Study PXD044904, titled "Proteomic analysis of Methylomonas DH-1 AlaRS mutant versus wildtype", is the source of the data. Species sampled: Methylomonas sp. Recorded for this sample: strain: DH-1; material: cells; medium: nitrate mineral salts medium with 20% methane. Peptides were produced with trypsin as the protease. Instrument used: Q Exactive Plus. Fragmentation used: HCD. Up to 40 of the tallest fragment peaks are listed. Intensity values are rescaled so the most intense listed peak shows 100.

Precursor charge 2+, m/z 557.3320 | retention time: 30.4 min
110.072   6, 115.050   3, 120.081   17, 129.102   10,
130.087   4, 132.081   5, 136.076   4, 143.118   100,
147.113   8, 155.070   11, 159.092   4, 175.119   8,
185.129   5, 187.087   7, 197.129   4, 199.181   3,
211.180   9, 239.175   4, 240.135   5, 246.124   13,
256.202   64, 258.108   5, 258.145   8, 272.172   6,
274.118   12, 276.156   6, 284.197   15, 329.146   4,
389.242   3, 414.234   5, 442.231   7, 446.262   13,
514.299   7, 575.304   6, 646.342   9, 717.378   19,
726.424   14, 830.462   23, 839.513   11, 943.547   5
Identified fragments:
m/z 147.11: y1 +K
m/z 276.16: y2 +E
m/z 389.24: y3 +L
m/z 446.26: y4 +G
m/z 575.30: y5 +E
m/z 646.34: y6 +A
m/z 717.38: y7 +A
m/z 830.46: y8 +I
m/z 943.55: y9 +L
m/z 284.20: b2 +(+57.02)-LL
m/z 129.10: y1-18
m/z 130.09: y1-17
m/z 258.15: y2-18
m/z 143.12: a1
m/z 256.20: a2
m/z 185.13: IA internal
m/z 258.11: AEG internal
m/z 329.15: AAEG internal
Hits: {"(+57.02)-LLIAAEGLEK": "85%", "something else": "15%"}
Mods: carbamidomethylation on the N-terminus
Molecular formula: C50H88N12O16
Bonds covered: 9 of 9
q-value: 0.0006